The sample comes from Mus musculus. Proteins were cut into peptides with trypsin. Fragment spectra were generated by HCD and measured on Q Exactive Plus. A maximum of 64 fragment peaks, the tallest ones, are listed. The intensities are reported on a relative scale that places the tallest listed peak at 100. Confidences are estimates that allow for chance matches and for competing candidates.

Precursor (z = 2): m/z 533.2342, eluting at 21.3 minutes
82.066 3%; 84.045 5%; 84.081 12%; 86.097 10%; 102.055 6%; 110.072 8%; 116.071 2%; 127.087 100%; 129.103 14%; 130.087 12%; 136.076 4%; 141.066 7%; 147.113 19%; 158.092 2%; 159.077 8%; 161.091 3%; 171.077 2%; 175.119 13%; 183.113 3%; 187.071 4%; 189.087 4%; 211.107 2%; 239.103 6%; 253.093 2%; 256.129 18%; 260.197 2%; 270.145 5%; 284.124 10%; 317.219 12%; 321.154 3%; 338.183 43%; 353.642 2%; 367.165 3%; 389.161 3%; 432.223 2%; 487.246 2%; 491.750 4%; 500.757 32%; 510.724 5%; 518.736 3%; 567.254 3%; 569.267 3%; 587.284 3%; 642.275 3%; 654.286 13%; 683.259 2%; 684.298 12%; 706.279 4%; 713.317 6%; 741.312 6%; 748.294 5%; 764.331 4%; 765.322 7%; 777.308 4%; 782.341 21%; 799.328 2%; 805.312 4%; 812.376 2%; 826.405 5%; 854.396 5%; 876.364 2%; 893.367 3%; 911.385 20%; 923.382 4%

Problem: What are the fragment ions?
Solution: 175.12 y1; 338.18 y2; 567.25 y4; 654.29 y5; 782.34 y6; 911.39 y7; 284.12 b2; 158.09 y1-NH3; 321.15 y2-NH3; 764.33 y6-H2O; 765.32 y6-NH3; 893.37 y7-H2O; 127.09 a1; 256.13 a2; 84.05 immonium E-H2O; 102.06 immonium E; 136.08 immonium Y

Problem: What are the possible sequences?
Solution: [Carbamidomethyl]-PEQSNDYR (0.85)

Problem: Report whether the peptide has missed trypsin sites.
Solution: None.

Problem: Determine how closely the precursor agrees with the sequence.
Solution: Error +1.4 ppm vs. calculated m/z 533.2334.